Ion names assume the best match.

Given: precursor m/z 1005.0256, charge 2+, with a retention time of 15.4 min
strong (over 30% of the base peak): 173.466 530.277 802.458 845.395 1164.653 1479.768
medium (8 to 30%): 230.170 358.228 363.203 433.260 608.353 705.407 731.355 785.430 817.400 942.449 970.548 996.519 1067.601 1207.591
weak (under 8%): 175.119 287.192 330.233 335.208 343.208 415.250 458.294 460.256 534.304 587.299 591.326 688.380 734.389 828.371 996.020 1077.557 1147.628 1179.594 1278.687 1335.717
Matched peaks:
175.12 → y1
343.21 → y3
608.35 → y6
705.41 → y7
802.46 → y8
970.55 → y10
1067.60 → y11
534.30 → y11++
1164.65 → y12
1278.69 → y13
1335.72 → y14
1479.77 → y16
287.19 → b1
358.23 → b2
415.25 → b3
530.28 → b4
587.30 → b5
731.36 → b7
845.40 → b8
942.45 → b9
1207.59 → b12
591.33 → y6-NH3
688.38 → y7-NH3
785.43 → y8-NH3
1147.63 → y12-NH3
828.37 → b8-NH3
330.23 → a2
817.40 → a8
1179.59 → a12
996.02 → parent-H2O++
996.52 → parent-NH3++
363.20 → int(PPPA)
460.26 → int(PPPAP)
230.17 → tag ion
Shortlist:
- [TMT6plex]-GAGN[Deamidated]GSGNPPPAPPPPAPAR (secure)
Backbone bonds with an ion: 15 of 19
Organism: Chaetomium thermophilum
Observed mass: 2008.037 Da
Residues the ladder does not order: P11-A12, P15-A17, P18-A19

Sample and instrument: Organism: Thermochaetoides thermophila. Recorded for this sample: strain: CGMCC 3.17990; material: mycelium; medium: CCM medium; time: 3 days growth; temperature: 30, 50 and 55 °C mixed in one TMT set; fraction: 4. The protease used was trypsin. Fragmentation: HCD; instrument: Q Exactive Plus.